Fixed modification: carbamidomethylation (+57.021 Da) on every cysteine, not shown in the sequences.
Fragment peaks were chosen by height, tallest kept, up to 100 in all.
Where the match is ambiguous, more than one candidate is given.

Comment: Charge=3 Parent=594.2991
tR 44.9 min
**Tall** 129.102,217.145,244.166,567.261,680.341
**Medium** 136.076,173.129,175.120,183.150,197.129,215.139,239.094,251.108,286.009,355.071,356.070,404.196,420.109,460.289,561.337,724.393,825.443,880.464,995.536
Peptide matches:
1. EIKNETGESLLYCPK, probability 0.90
Modified residues: only the fixed ones
Molecular formula: C77H125N19O27S
Mass error: +2.3 ppm
Neutral mass: 1779.875 Da
Order taken from the database: E1-E8, S9-L10, P14-K15
Fragment matches: 129.102: y1-H2O, 136.076: immonium Y, 215.139: a2, 244.166: y2, 404.196: y3, 567.261: y4, 680.341: y5, 880.464: y7

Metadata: Sample from Streptococcus mutans serotype C. Recorded for this sample: material: cytoplasmic membrane; medium: Terleckyj defined medium; genotype: srtA deletion. For digestion, trypsin was used. Spectra from Q Exactive HF.